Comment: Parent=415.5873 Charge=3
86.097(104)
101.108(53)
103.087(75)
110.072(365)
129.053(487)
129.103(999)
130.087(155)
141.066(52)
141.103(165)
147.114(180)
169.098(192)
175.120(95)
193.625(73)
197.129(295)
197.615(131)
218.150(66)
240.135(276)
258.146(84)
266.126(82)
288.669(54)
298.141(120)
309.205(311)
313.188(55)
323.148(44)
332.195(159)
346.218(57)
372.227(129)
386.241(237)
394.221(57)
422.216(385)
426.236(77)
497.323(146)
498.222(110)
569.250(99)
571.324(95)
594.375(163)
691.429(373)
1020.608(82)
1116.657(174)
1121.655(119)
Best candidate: KPAEKPPPKPR
Probability: 0.99
Molecular formula: C57H97N17O14
Share of listed intensity explained: 16%
Taxon: Mus musculus
Observed mass: 1243.740 Da
Order not fixed by the main ion series: P2-E4, P8-P10
Annotated peaks:
86.097(104) = unknown
101.108(53) = a1
103.087(75) = unknown
110.072(365) = unknown
129.053(487) = unknown
129.103(999) = unknown
130.087(155) = unknown
141.066(52) = unknown
141.103(165) = unknown
147.114(180) = unknown
169.098(192) = unknown
175.120(95) = y1
193.625(73) = unknown
197.129(295) = unknown
197.615(131) = unknown
218.150(66) = unknown
240.135(276) = unknown
258.146(84) = unknown
266.126(82) = unknown
288.669(54) = unknown
298.141(120) = unknown
309.205(311) = unknown
313.188(55) = unknown
323.148(44) = unknown
332.195(159) = unknown
346.218(57) = y6++
372.227(129) = unknown
386.241(237) = unknown
394.221(57) = unknown
422.216(385) = unknown
426.236(77) = b4
497.323(146) = y4
498.222(110) = unknown
569.250(99) = unknown
571.324(95) = unknown
594.375(163) = y5
691.429(373) = y6
1020.608(82) = unknown
1116.657(174) = y10
1121.655(119) = unknown

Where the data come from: Organism of origin: Mus musculus. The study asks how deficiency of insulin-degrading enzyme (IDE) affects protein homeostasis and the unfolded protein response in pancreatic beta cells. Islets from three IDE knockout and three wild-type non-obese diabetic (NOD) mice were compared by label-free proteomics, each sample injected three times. Conditions of this sample: strain: NOD; material: pancreatic islets. The protease here was trypsin. Data were collected on timsTOF. These are deconvoluted peaks, so an ion of higher charge, the precursor included, can appear at its 1+ m/z.